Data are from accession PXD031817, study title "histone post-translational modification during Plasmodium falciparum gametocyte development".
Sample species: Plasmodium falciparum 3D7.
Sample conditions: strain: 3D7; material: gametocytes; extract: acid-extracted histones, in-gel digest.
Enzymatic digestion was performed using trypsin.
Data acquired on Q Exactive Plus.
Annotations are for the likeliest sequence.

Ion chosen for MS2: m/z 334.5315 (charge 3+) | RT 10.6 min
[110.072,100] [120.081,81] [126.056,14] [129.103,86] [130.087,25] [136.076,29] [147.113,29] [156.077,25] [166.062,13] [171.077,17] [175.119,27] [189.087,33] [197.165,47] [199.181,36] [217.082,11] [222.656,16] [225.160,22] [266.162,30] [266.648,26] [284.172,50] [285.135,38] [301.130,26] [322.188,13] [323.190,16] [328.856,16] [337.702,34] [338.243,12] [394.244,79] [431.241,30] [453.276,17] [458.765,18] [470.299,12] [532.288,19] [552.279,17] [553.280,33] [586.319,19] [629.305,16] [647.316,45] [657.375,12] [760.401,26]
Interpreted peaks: {"147.11": "y1", "284.17": "y2", "431.24": "y3", "532.29": "y4", "266.65": "y4²⁺", "647.32": "y5", "760.40": "y6", "470.30": "b4", "129.10": "y1-H2O", "130.09": "y1-NH3", "266.16": "y2-H2O", "629.31": "y5-H2O", "225.16": "b2-NH3", "338.24": "b3-NH3", "453.28": "b4-NH3", "328.86": "p-NH3³⁺", "189.09": "internal DT-CO", "217.08": "internal DT", "285.14": "internal FH", "110.07": "imm H", "120.08": "imm F"}
Best hit: KILDTFHK
Est. probability: 0.99
Competing matches: -
Modified residues: none
Error: +2.1 ppm
Explained intensity: 60%
Cleavages seen: 6 of 7
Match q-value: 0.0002